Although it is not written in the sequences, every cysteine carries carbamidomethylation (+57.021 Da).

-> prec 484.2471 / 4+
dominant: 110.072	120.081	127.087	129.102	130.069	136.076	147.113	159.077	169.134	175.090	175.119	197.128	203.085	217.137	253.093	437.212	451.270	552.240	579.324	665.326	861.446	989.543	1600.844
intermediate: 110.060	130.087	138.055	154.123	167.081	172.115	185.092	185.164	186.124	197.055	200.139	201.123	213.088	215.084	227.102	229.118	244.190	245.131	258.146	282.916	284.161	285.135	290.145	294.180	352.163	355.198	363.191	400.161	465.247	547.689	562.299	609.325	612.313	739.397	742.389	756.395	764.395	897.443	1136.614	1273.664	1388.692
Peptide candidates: {"MAMLVDHFKPVLDFDR": "99%"}
PTMs: none
Chemical formula: C88H136N22O23S2
Explained intensity: 42%
Backbone bonds with an ion: 13 of 15
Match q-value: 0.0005
Residues whose order the peaks leave open: M1-A2, L4-V5
Assigned peaks: 110.07 [imm. H]; 120.08 [imm. F]; 175.09 [a2]; 175.12 [y1]; 203.09 [b2]; 290.15 [y2]; 352.16 [VDH internal]; 400.16 [DHF internal]; 437.21 [y3]; 465.25 [LVDH internal]; 552.24 [y4]; 665.33 [y5]; 764.40 [y6]; 861.45 [y7]; 989.54 [y8]; 1136.61 [y9]; 1273.66 [y10]; 1388.69 [y11]; 1600.84 [y13]

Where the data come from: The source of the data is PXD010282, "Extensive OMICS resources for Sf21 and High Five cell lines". Organisms in this study: Spodoptera frugiperda and Trichoplusia ni. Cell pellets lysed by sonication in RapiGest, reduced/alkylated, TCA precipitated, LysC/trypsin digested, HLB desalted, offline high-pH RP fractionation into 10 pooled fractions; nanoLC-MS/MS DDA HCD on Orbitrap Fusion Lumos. The sample: strain: Sf21; material: cells; extract: tryptic peptides, high pH reversed-phase prefractionated; method: MaxQuant Andromeda peak list, HCD FTMS. Peptides were generated by digestion with trypsin. Fragment peaks have been charge-reduced to 1+ wherever their charge could be determined.